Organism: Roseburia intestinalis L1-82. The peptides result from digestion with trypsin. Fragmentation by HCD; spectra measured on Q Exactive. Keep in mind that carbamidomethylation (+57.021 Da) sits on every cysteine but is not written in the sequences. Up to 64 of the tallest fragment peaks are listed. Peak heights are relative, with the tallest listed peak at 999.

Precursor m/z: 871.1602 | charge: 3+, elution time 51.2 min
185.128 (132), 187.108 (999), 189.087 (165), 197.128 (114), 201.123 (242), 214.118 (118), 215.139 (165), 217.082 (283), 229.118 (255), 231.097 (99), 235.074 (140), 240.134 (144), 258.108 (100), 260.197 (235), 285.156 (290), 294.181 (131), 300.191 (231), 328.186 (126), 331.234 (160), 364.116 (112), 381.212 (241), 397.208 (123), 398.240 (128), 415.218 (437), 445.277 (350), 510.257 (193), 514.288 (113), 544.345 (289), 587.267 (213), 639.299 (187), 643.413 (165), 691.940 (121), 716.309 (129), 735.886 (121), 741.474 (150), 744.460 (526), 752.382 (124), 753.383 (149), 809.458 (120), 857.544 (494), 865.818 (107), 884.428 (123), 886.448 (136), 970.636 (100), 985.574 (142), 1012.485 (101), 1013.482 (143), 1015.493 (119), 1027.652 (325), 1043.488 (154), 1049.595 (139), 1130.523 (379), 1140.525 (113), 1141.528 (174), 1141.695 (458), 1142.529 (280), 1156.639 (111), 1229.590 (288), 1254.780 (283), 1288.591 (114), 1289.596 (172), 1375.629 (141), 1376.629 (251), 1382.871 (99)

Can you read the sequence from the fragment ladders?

Since the precursor at m/z 871.1602 has charge 3+, its neutral mass is 2610.459 Da.

y ions read from the C-terminal end; the starting point is water plus a proton (19.018):
y2 260.197: +241.179 = a gap that may be K + L/I (this step gives no order)
y3 331.234: +71.037 = A
y4 445.277: +114.043 = N
y5 544.345: +99.068 = V
y6 643.413: +99.068 = V
y7 744.460: +101.047 = T
y8 857.544: +113.084 = L/I
y9 970.636: +113.092 = L/I
y10 1027.652: +57.016 = G
y11 1141.695: +114.043 = N
y12 1254.780: +113.085 = L/I
y13 1382.871: +128.091 = K
From: last y ion; to: whole peptide (MH+); difference: 1228.60 = residues not identified by this step

b series, read from the N-terminus, beginning at a proton (1.007):
b2 187.108: +186.101 = a gap that may be S + V (this step gives no order)
b3 300.191: +113.083 = L/I
b4 415.218: +115.027 = D
b5 514.288: +99.070 = V
b? 886.448: +372.160 = a gap consistent with W + W
b? 1015.493: +129.045 = E
b? 1130.523: +115.030 = D
b? 1229.590: +99.067 = V

Sequence with mass gaps: <gap 186.101>LDV<gap 372.160>EDVKLNGLLTVVNA<gap 241.179>. I and L are not distinguished.

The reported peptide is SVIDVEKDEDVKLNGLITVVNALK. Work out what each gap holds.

SV accounts for the 186.101 gap (calc. 186.100).
EKD accounts for the 372.160 gap (calc. 372.164).
LK accounts for the 241.179 gap (calc. 241.179).
Its calculated mass is 2610.448 Da, and the precursor gives 2610.459.

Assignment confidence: 99%
Assignments: internal AL (185.128), b2 (187.108), internal IT-H2O (197.128), internal TV (201.123), internal VN (214.118), internal IT (215.139), internal ID (229.118), y2 (260.197), internal LNG (285.156), b3 (300.191), internal VID (328.186), y3 (331.234), b4-H2O (397.208), internal LNGL (398.240), b4 (415.218), y4 (445.277), b5 (514.288), y5 (544.345), y6 (643.413), y13++ (691.940), b13++ (735.886), y14++ (741.474), y7 (744.460), y8 (857.544), b8 (886.448), y9 (970.636), b9 (1015.493), y10 (1027.652), y19++ (1049.595), b10 (1130.523), y11 (1141.695), y21++ (1156.639), b11 (1229.590), y12 (1254.780), y13 (1382.871)